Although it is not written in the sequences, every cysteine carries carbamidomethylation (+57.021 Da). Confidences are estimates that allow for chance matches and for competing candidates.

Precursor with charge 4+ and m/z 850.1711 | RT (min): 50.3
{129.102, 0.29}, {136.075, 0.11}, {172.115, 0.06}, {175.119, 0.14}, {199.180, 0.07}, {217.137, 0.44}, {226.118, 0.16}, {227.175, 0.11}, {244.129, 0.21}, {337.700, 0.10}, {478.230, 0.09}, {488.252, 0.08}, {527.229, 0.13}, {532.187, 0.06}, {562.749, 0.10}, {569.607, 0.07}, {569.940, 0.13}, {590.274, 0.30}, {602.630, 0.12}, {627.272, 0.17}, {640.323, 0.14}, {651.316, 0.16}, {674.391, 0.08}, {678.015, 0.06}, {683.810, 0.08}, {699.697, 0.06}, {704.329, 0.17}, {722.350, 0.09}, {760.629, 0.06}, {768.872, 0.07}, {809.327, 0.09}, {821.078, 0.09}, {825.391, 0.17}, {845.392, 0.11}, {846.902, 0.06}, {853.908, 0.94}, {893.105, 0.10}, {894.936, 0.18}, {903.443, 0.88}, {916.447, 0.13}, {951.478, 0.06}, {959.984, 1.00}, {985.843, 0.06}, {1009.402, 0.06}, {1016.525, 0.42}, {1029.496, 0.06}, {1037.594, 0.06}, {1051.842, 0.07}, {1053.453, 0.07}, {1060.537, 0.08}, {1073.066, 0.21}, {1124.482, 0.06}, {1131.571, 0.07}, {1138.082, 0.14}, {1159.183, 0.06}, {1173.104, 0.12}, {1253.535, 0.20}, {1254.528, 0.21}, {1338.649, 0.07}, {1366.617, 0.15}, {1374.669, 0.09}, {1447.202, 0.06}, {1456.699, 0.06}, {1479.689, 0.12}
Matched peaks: 175.119 (y1 +R); 674.391 (y5); 337.700 (y5++); 590.274 (y9++); 704.329 (y11++ +LD); 825.391 (y13++ +NK); 853.908 (y14++ +G); 569.607 (y14+++); 903.443 (y15++ +V); 602.630 (y15+++); 959.984 (y16++ +L); 640.323 (y16+++); 1016.525 (y17++ +L); 678.015 (y17+++); 1073.066 (y18++ +L); 1173.104 (y20++ +AE); 1338.649 (y23++ +SED); 916.447 (y24+++ +A); 1051.842 (y27+++ +DKY); 488.252 (b4); 651.316 (b5 +Y); 722.350 (b6 +A); 1053.453 (b9 +SED); 527.229 (b9++); 1124.482 (b10 +A); 562.749 (b10++); 1253.535 (b11 +E); 627.272 (b11++); 1366.617 (b12 +L); 683.810 (b12++); 1479.689 (b13 +L); 845.392 (y14-NH3++); 894.936 (y15-NH3++); 951.478 (y16-NH3++); 1447.202 (y25-NH3++); 217.137 (a2); 199.180 (int(LL-CO)); 227.175 (int(LL)); 244.129 (int(DK)); 478.230 (int(DKYA)); 136.075 (immonium Y); 569.940 (y14+++ iso1); 1254.528 (b11 iso1)
Putative peptide: MIDKYASEDAELLLVGNKLDCETDREITR [near certain, 99%]
Mods: only the fixed ones; Molecular formula: C143H237N39O52S2; Precursor error: +0.3 ppm; Matched intensity: 82%; Cleavages seen: 16 of 28; Protein match: Ras-related protein Rab-12 (RAB12, Q6IQ22); Protein positions: 139-167; Protein's organism: Homo sapiens; Precursor neutral mass: 3396.655 Da

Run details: The biological material was derived from Homo sapiens. Conditions of this sample: clinical group: histologically normal; time: fetal; material: testis; extract: basic reversed-phase peptide fractionation; method: basic reversed-phase fractionation, LTQ Orbitrap Elite; fraction: 03. Proteolytic enzyme: trypsin. For these spectra the fragmentation method was HCD.